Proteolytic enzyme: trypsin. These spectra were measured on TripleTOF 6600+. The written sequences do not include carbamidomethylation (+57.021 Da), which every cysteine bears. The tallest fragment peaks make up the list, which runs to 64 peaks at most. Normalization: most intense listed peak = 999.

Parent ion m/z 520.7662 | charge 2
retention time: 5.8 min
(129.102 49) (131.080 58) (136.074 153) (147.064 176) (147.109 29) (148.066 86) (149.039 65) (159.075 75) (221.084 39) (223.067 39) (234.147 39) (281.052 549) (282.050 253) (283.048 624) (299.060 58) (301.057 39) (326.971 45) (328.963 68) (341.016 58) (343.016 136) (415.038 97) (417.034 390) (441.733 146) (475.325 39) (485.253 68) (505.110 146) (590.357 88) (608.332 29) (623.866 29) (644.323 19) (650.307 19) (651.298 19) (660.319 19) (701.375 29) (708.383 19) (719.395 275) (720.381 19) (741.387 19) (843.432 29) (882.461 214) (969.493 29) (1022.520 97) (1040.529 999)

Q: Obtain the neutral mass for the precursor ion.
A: The neutral mass is 1039.518 Da, from (m/z − 1.00728) × 2.

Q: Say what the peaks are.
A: 129.10 is y1-H2O, 131.08 is a2, 136.07 is imm(Y), 159.08 is b2, 234.15 is y2, 441.73 is y7++, 475.33 is y4, 485.25 is y8++, 590.36 is y5, 701.38 is y6-H2O, 719.40 is y6, 882.46 is y7, 969.49 is y8, 1040.53 is p

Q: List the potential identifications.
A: ASYEDIKSK (firm, 99%)

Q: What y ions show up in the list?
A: y2, y4, y5, y6, y7 and y8.

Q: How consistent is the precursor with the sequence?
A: We calculate m/z 520.7666, so the error is -0.7 ppm.